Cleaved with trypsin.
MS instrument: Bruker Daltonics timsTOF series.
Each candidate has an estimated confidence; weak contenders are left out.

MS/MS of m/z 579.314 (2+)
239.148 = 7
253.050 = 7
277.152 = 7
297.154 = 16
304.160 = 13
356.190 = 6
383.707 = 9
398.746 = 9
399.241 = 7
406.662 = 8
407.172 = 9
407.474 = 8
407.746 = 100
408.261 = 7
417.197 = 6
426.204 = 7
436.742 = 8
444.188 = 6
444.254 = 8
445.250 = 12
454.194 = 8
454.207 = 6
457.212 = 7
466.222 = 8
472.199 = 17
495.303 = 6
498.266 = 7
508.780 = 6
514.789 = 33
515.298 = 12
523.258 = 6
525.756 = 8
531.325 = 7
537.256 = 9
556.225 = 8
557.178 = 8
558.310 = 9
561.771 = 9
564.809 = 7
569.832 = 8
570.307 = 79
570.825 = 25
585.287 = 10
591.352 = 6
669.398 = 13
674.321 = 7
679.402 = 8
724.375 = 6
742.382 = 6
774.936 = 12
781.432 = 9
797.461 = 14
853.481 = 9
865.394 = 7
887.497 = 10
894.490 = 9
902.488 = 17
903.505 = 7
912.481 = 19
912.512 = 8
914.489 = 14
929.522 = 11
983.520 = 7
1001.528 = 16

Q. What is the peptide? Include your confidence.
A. EVDQLRLER
Conf.: high, 99%

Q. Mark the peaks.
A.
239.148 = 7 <unassigned>
253.050 = 7 <unassigned>
277.152 = 7 <unassigned>
297.154 = 16 <unassigned>
304.160 = 13 <y(2)>
356.190 = 6 <unassigned>
383.707 = 9 <unassigned>
398.746 = 9 <y(6)-H2O++>
399.241 = 7 <y(3)-H2O>
406.662 = 8 <unassigned>
407.172 = 9 <unassigned>
407.474 = 8 <unassigned>
407.746 = 100 <y(6)++>
408.261 = 7 <unassigned>
417.197 = 6 <unassigned>
426.204 = 7 <unassigned>
436.742 = 8 <unassigned>
444.188 = 6 <unassigned>
444.254 = 8 <unassigned>
445.250 = 12 <unassigned>
454.194 = 8 <b(4)-H2O>
454.207 = 6 <unassigned>
457.212 = 7 <unassigned>
466.222 = 8 <unassigned>
472.199 = 17 <b(4)>
495.303 = 6 <unassigned>
498.266 = 7 <unassigned>
508.780 = 6 <unassigned>
514.789 = 33 <y(8)++>
515.298 = 12 <unassigned>
523.258 = 6 <unassigned>
525.756 = 8 <unassigned>
531.325 = 7 <unassigned>
537.256 = 9 <unassigned>
556.225 = 8 <unassigned>
557.178 = 8 <unassigned>
558.310 = 9 <unassigned>
561.771 = 9 <unassigned>
564.809 = 7 <unassigned>
569.832 = 8 <unassigned>
570.307 = 79 <precursor-H2O++>
570.825 = 25 <unassigned>
585.287 = 10 <b(5)>
591.352 = 6 <unassigned>
669.398 = 13 <y(5)-NH3>
674.321 = 7 <unassigned>
679.402 = 8 <unassigned>
724.375 = 6 <b(6)-NH3>
742.382 = 6 <unassigned>
774.936 = 12 <unassigned>
781.432 = 9 <unassigned>
797.461 = 14 <y(6)-NH3>
853.481 = 9 <unassigned>
865.394 = 7 <unassigned>
887.497 = 10 <unassigned>
894.490 = 9 <unassigned>
902.488 = 17 <unassigned>
903.505 = 7 <unassigned>
912.481 = 19 <y(7)-NH3>
912.512 = 8 <unassigned>
914.489 = 14 <unassigned>
929.522 = 11 <y(7)>
983.520 = 7 <b(8)>
1001.528 = 16 <unassigned>

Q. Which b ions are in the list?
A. b4, b5 and b8.